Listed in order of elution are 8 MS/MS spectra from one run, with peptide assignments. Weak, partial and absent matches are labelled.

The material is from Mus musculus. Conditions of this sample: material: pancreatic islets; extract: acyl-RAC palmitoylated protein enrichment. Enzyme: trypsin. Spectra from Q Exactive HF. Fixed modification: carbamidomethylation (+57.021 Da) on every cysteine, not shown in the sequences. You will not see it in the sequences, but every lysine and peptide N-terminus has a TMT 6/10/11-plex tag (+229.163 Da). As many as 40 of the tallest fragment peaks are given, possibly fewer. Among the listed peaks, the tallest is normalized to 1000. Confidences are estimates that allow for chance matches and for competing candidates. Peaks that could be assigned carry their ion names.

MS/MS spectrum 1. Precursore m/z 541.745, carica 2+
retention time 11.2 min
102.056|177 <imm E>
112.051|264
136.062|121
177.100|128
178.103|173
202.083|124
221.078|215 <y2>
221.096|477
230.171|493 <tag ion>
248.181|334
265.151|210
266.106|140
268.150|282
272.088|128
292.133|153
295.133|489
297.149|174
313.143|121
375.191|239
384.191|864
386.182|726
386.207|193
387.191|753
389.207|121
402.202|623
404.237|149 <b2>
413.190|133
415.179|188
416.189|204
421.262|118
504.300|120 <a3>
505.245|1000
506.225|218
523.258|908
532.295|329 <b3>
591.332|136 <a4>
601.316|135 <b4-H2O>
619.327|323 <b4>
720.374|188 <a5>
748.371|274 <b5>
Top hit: SSQSENSD (moderate)

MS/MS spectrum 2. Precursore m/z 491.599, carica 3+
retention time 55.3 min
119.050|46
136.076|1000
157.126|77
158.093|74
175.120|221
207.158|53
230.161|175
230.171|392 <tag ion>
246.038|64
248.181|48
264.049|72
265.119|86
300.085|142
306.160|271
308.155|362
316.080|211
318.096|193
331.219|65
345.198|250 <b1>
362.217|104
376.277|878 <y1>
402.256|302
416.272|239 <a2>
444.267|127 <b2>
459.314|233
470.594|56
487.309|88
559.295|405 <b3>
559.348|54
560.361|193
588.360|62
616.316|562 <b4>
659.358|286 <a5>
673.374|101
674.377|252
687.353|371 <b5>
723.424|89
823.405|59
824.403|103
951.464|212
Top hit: DVDGAFM[Oxidation]NK as its M+2 isotope (very high)

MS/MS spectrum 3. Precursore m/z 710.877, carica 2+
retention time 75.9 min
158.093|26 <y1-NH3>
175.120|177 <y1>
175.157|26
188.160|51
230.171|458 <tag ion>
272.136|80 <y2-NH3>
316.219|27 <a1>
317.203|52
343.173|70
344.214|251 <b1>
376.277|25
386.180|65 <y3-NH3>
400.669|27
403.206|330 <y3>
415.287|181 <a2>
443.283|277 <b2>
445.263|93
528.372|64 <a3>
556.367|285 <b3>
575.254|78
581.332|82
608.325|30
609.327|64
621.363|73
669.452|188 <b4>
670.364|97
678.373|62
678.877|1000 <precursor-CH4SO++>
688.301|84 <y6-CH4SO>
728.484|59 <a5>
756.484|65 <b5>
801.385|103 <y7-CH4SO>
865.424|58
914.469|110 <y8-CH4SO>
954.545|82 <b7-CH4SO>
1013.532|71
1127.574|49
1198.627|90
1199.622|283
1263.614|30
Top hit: NVILSM[Oxidation]DNNR (very high)

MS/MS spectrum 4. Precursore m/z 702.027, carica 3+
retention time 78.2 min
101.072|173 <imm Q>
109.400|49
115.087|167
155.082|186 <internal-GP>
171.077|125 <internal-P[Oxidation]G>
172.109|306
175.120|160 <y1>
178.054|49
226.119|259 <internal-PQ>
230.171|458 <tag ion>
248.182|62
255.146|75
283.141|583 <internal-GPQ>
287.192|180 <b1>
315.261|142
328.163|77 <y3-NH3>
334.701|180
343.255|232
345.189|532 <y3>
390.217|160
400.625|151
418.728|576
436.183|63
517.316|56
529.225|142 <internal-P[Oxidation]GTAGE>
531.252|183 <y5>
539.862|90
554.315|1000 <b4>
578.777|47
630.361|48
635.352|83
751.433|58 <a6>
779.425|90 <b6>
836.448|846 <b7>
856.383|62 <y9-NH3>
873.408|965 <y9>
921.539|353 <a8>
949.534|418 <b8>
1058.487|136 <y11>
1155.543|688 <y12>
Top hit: GPP[Oxidation]GPQGLPGQP[Oxidation]GTAGEP[Oxidation]GR (moderate)

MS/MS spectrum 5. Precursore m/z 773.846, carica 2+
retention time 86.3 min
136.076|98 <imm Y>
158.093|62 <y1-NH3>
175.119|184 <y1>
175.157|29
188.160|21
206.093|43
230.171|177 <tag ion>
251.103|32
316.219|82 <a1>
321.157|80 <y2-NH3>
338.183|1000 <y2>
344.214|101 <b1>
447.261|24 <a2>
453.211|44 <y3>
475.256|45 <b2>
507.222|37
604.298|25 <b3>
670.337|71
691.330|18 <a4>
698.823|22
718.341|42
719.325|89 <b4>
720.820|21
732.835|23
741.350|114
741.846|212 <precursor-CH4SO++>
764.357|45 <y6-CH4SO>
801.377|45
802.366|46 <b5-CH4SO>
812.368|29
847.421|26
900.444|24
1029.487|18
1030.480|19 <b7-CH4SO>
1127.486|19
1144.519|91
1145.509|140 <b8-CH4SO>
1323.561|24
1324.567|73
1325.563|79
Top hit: NMQ[Deamidated]DM[Oxidation]VEDYR (moderate); else NMQDM[Oxidation]VEDYR as its M+1 isotope (very low)
Either deamidation, or the instrument picked a heavier isotope.

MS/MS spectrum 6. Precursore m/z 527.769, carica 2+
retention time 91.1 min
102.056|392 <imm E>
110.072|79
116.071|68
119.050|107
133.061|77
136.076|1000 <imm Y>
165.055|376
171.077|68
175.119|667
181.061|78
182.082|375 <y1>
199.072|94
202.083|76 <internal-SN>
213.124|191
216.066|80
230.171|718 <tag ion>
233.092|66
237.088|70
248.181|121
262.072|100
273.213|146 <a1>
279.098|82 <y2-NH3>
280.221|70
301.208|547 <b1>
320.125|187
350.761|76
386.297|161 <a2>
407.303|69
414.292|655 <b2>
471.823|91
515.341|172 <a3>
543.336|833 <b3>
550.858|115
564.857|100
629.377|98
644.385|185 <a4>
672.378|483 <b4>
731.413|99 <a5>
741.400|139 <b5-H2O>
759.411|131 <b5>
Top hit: ALEESNY (very high)

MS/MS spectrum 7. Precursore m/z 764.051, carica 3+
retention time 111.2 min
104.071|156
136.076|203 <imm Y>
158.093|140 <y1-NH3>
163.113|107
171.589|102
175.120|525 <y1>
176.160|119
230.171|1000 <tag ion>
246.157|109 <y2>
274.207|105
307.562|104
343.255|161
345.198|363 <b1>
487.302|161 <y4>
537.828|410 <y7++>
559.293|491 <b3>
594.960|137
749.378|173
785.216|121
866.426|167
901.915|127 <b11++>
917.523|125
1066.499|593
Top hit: DVDSCYMDKTELQAR as its M+1 isotope (high)

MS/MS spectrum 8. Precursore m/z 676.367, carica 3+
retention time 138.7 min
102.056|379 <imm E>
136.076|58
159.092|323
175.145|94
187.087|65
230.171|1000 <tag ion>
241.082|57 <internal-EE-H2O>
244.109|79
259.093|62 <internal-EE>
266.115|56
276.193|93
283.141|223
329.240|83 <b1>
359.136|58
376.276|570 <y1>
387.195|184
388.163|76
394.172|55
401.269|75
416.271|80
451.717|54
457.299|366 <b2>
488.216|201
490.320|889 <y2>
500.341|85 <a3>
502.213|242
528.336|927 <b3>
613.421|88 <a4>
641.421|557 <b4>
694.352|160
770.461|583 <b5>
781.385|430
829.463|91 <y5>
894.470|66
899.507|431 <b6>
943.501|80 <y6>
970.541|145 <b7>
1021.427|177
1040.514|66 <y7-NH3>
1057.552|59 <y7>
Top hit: VQALEEANND[Dehydrated]LENK (moderate); else VQALEEANNDLE[Dehydrated]NK (very low)
Too few site-determining ions to place the modification firmly.